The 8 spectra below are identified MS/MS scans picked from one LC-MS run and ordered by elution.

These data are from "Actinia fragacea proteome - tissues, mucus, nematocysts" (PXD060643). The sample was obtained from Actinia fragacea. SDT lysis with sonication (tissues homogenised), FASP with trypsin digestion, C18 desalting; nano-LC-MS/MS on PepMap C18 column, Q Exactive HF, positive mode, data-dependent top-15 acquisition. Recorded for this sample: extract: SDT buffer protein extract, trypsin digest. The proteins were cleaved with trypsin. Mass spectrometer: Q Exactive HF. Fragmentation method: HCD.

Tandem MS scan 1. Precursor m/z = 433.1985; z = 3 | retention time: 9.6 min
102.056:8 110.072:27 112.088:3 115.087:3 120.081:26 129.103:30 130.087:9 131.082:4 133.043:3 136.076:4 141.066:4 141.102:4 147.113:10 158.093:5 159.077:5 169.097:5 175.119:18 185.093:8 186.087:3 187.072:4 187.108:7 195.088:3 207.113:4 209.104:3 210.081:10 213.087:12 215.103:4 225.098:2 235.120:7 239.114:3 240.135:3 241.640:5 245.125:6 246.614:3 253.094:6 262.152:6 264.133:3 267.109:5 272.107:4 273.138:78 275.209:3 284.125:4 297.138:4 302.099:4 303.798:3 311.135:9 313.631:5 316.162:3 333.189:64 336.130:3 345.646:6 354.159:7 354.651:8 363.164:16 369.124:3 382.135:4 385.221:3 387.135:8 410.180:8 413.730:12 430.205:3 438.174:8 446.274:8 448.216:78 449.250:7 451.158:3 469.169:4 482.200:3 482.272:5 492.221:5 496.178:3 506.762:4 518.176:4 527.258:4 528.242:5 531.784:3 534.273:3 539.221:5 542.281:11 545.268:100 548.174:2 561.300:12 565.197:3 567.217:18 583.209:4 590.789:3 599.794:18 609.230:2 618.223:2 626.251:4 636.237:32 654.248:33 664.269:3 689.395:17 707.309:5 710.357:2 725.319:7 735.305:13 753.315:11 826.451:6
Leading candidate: ANDHESVPDASR (99%)
Formula: C51H80N18O22 | Mass error: +3.2 ppm
Annotation: 102.056 imm. E, 110.072 imm. H, 112.088 imm. R-NH3, 131.082 internal AS-CO, 141.066 internal AS-H2O, 158.093 a2, 159.077 internal AS, 169.097 internal SV-H2O, 175.119 y1, 185.093 internal PD-CO, 186.087 b2, 187.072 internal DA, 187.108 internal SV, 213.087 internal PD, 225.098 internal DH-CO, 239.114 internal HE-CO, 245.125 y2-NH3, 253.094 internal DH, 262.152 y2, 264.133 y5-H2O 2+, 267.109 internal HE, 273.138 y5 2+, 284.125 internal PDA, 316.162 y3-NH3, 333.189 y3, 382.135 internal DHE, 410.180 a4, 430.205 y4-H2O, 438.174 b4, 448.216 y4, 469.169 internal DHES, 496.178 internal NDHE, 527.258 y5-H2O, 528.242 y5-NH3, 539.221 a5, 545.268 y5, 567.217 b5, 626.251 a6, 636.237 b6-H2O, 654.248 b6, 725.319 a7, 735.305 b7-H2O, 753.315 b7

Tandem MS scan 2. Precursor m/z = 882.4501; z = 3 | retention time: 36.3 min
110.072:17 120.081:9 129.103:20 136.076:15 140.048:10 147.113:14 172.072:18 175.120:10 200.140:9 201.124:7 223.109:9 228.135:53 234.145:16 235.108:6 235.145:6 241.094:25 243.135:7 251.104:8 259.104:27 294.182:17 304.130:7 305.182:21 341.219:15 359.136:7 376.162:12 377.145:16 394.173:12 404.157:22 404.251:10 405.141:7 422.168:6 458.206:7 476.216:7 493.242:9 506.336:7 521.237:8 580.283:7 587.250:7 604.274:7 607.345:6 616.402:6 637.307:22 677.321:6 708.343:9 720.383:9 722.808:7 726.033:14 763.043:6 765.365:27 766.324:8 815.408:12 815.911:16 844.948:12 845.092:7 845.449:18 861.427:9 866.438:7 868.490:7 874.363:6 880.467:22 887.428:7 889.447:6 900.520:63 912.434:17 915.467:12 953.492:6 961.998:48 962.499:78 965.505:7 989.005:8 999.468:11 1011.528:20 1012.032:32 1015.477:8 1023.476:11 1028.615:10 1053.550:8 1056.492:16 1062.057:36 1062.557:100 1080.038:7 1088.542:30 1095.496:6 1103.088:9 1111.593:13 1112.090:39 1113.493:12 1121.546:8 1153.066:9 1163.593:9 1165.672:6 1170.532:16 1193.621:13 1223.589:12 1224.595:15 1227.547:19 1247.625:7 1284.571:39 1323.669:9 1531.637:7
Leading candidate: LNIEPNHTTLAGHSYEHDIVVASK (90%)
Formula: C116H181N33O38 | Mass error: +1.5 ppm
Annotation: 110.072 imm. H, 129.103 y1-H2O, 136.076 imm. Y, 147.113 y1, 200.140 a2, 228.135 b2, 234.145 y2, 305.182 y3, 341.219 b3, 404.251 y4, 616.402 y6, 815.911 b15-H2O 2+, 868.490 y8, 1015.477 b18 2+, 1080.038 y20-NH3 2+, 1088.542 y20 2+, 1121.546 b20 2+, 1153.066 y21 2+, 1247.625 y11

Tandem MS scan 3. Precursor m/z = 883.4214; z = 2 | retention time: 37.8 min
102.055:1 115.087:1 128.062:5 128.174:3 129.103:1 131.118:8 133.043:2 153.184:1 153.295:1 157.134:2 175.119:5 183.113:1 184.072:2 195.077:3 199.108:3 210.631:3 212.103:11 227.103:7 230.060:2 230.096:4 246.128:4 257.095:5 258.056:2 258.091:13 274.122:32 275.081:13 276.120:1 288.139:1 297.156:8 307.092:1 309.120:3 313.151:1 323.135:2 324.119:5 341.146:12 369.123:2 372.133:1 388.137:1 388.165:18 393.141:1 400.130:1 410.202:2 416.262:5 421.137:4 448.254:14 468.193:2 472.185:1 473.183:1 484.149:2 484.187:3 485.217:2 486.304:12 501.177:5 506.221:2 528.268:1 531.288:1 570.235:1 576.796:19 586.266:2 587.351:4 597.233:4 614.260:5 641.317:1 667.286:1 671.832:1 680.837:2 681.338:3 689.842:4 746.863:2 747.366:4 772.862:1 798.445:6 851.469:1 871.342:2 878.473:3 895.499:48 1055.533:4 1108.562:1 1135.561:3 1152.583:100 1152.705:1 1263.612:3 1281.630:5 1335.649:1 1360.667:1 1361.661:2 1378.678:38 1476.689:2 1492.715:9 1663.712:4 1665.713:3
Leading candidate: IC(cam)NPEPC(cam)PPNTPTLR (99%)
Formula: C74H120N22O24S2 | Mass error: -0.3 ppm
Annotation: 102.055 imm. E, 133.043 imm. C(cam), 175.119 y1, 199.108 internal TP, 212.103 internal NP, 227.103 internal PE, 230.096 internal PC(cam)-CO, 246.128 a2, 258.091 internal PC(cam), 274.122 b2, 275.081 internal C(cam)N, 313.151 internal PNT, 323.135 internal NPE-H2O, 341.146 internal NPE, 372.133 internal C(cam)NP, 388.165 b3, 410.202 internal PPNT, 448.254 y8 2+, 468.193 b4-NH3, 484.187 internal PEPC(cam), 485.217 b4, 486.304 y4, 501.177 internal C(cam)NPE, 528.268 y9 2+, 576.796 y10 2+, 586.266 a5, 587.351 y5, 597.233 b5-NH3, 614.260 b5, 641.317 y11 2+, 667.286 internal PC(cam)PPNT, 680.837 y12-H2O 2+, 681.338 y12-H2O 2+ 13C, 689.842 y12 2+, 746.863 y13 2+, 747.366 y13 2+ 13C, 798.445 y7, 871.342 b7, 878.473 y8-NH3, 895.499 y8, 1055.533 y9, 1135.561 y10-NH3, 1152.583 y10, 1263.612 y11-H2O, 1281.630 y11, 1360.667 y12-H2O, 1361.661 y12-NH3, 1378.678 y12, 1492.715 y13

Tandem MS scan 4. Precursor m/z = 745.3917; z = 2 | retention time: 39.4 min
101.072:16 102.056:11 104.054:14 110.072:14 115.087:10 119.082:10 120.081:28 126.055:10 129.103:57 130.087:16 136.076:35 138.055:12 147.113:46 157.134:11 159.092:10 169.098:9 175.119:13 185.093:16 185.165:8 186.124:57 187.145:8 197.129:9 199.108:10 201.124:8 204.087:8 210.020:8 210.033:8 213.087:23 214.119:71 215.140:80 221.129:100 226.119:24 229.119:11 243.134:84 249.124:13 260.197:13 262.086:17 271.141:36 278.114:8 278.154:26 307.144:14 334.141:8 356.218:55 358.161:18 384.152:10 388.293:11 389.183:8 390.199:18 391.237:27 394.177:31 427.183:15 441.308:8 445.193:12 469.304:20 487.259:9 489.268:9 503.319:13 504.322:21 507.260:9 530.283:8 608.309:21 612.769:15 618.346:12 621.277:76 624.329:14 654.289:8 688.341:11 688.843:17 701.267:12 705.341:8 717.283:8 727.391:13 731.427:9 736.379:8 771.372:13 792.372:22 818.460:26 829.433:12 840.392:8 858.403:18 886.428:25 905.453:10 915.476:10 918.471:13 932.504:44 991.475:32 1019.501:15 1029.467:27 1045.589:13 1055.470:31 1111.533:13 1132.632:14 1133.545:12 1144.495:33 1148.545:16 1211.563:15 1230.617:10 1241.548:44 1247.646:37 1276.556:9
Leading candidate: LEDSLNSLDDKLK (99%)
Formula: C63H108N16O25 | Mass error: +1.1 ppm
Annotation: 102.056 imm. E, 129.103 y1-H2O, 130.087 y1-NH3, 147.113 y1, 215.140 a2, 243.134 b2, 260.197 y2, 358.161 b3, 388.293 y3, 427.183 b4-H2O, 445.193 b4, 503.319 y4, 618.346 y5, 624.329 y11 2+, 688.843 y12 2+, 731.427 y6, 736.379 parent-H2O 2+, 818.460 y7, 915.476 y8-NH3, 932.504 y8, 1045.589 y9, 1132.632 y10, 1230.617 y11-NH3, 1247.646 y11

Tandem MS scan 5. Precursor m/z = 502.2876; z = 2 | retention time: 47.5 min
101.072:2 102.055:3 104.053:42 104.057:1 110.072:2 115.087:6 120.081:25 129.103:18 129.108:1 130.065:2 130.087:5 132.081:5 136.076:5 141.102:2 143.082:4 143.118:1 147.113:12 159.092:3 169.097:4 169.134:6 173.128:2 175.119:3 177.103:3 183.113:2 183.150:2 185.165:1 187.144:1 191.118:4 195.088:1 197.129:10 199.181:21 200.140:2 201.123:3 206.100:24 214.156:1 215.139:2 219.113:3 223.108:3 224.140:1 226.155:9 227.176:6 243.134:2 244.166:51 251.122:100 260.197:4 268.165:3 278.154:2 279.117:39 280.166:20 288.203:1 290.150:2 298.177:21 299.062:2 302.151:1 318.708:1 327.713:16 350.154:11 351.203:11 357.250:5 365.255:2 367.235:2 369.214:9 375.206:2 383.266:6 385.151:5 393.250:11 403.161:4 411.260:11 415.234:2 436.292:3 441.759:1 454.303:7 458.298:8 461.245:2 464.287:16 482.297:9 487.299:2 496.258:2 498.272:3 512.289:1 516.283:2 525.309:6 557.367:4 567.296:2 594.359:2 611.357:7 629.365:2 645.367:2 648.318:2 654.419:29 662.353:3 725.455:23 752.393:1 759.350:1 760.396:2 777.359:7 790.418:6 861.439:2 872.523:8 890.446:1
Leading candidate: MFAPVTIPK (99%)
Formula: C48H78N10O11S | Mass error: +3.4 ppm
Annotation: 104.053 imm. M, 120.081 imm. F, 129.103 y1-H2O, 130.087 y1-NH3, 141.102 internal AP-CO, 147.113 y1, 169.097 internal AP, 169.134 internal PV-CO, 173.128 internal VT-CO, 183.113 internal VT-H2O, 187.144 internal TI-CO, 191.118 internal FA-CO, 197.129 internal PV, 201.123 internal VT, 215.139 internal TI, 219.113 internal FA, 226.155 y2-H2O, 244.166 y2, 251.122 a2, 268.165 internal APV, 279.117 b2, 280.166 internal PVT-H2O, 298.177 internal PVT, 318.708 y6-H2O 2+, 327.713 y6 2+, 350.154 b3, 357.250 y3, 369.214 internal APVT, 411.260 internal PVTI, 415.234 internal FAPV, 458.298 y4, 557.367 y5, 654.419 y6, 725.455 y7, 872.523 y8

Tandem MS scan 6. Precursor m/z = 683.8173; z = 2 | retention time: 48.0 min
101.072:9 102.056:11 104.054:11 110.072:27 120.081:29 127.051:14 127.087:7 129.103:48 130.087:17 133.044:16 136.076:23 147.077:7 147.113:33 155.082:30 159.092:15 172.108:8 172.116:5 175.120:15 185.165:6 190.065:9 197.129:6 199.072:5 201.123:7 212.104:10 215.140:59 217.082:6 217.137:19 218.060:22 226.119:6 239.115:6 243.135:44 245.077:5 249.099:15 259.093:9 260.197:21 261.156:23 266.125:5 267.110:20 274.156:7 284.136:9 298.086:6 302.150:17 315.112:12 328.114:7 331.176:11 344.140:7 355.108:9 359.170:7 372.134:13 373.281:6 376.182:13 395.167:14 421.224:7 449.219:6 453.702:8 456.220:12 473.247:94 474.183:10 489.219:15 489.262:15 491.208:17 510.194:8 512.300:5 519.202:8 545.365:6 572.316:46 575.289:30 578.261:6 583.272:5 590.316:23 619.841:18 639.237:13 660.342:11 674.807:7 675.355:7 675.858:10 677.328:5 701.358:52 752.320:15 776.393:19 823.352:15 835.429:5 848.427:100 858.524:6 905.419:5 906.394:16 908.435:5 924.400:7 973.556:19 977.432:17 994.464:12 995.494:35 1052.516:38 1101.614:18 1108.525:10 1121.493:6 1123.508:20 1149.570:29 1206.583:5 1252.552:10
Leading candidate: C(cam)GPGFFEVPNSR (99%)
Formula: C60H87N17O18S | Mass error: +4.7 ppm
Annotation: 102.056 imm. E, 120.081 imm. F, 133.044 a1, 175.120 y1, 190.065 a2, 212.104 internal GPG, 218.060 b2, 302.150 internal PGF, 315.112 b3, 344.140 a4, 359.170 y3-NH3, 372.134 b4, 449.219 internal PGFF, 456.220 y4-NH3, 473.247 y4, 491.208 a5, 519.202 b5, 572.316 y5, 575.289 y10 2+, 578.261 internal PGFFE, 674.807 parent-H2O 2+, 677.328 internal PGFFEV, 701.358 y6, 848.427 y7, 995.494 y8, 1052.516 y9, 1149.570 y10, 1206.583 y11

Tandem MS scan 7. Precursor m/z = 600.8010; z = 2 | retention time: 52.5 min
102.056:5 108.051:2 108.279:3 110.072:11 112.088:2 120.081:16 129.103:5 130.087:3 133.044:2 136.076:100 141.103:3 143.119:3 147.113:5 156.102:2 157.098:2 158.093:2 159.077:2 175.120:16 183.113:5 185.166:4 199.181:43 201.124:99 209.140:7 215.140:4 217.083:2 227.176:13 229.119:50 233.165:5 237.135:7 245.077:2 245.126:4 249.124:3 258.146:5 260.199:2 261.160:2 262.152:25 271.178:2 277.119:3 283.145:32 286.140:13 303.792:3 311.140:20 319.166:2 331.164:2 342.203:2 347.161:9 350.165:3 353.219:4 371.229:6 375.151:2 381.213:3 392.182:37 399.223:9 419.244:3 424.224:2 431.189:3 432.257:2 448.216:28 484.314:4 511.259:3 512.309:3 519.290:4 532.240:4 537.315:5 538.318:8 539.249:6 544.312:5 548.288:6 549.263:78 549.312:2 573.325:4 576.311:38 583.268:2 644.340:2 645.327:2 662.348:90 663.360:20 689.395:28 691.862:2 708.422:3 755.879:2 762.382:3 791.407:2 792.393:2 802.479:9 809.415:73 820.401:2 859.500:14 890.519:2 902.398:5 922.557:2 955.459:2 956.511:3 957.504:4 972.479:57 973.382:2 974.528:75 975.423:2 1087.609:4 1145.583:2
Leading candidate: DIYFITGESR (99%)
Formula: C54H81N13O18 | Mass error: +4.3 ppm
Annotation: 102.056 imm. E, 112.088 imm. R-NH3, 120.081 imm. F, 136.076 imm. Y, 158.093 y1-NH3, 159.077 internal TG, 175.120 y1, 201.124 a2, 215.140 internal IT, 217.083 internal ES, 229.119 b2, 233.165 internal FI-CO, 245.126 y2-NH3, 261.160 internal FI, 262.152 y2, 283.145 internal YF-CO, 311.140 internal YF, 375.151 internal TGES, 392.182 b3, 424.224 internal IYF, 431.189 y4-NH3, 448.216 y4, 511.259 a4, 532.240 y5-NH3, 539.249 b4, 549.263 y5, 644.340 y6-H2O, 645.327 y6-NH3, 662.348 y6, 791.407 y7-H2O, 792.393 b7-H2O, 809.415 y7, 955.459 y8-NH3, 972.479 y8

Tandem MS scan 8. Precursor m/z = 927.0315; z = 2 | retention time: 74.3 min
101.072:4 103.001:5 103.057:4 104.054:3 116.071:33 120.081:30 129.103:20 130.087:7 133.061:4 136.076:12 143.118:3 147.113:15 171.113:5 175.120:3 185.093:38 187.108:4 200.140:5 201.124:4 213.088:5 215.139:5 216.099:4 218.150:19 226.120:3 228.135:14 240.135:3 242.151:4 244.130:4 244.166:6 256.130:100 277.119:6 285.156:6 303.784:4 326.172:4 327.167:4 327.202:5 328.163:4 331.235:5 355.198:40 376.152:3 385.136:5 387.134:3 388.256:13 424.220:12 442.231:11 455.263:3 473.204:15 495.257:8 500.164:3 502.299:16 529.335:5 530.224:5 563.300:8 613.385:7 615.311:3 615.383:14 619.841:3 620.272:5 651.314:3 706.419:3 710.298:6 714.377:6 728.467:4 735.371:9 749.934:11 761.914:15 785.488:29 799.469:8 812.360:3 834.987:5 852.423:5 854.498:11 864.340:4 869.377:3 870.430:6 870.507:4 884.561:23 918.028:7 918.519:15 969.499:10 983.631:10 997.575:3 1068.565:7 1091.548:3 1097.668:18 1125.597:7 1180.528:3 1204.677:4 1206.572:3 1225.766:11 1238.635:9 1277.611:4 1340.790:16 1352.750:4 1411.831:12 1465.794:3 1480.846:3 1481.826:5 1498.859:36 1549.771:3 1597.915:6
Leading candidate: (ac)-AAAVSADKNVVGLLNGLAK (99%)
Formula: C81H141N23O26 | Mass error: +3.6 ppm
Annotation: 129.103 y1-H2O, 130.087 y1-NH3, 143.118 internal AV-CO, 147.113 y1, 171.113 internal AV, 185.093 b2, 187.108 internal VS, 200.140 y2-H2O, 201.124 y2-NH3, 218.150 y2, 228.135 a3, 242.151 internal AAV, 244.130 internal DK, 256.130 b3, 285.156 internal LNG, 327.202 a4, 331.235 y3, 355.198 b4, 388.256 y4, 424.220 b5-H2O, 442.231 b5, 495.257 b6-H2O, 502.299 y5, 563.300 b12 2+, 613.385 y12 2+, 615.383 y6, 619.841 b13 2+, 706.419 y14 2+, 728.467 y7, 749.934 y15 2+, 761.914 b16 2+, 785.488 y8, 799.469 y16 2+, 834.987 y17 2+, 852.423 b9-H2O, 870.430 b9, 870.507 y18 2+, 884.561 y9, 918.028 parent-H2O 2+, 918.519 parent-NH3 2+, 969.499 b10, 983.631 y10, 1068.565 b11, 1097.668 y11, 1125.597 b12, 1225.766 y12, 1340.790 y13, 1411.831 y14, 1465.794 b15, 1480.846 y15-H2O, 1481.826 y15-NH3, 1498.859 y15, 1597.915 y16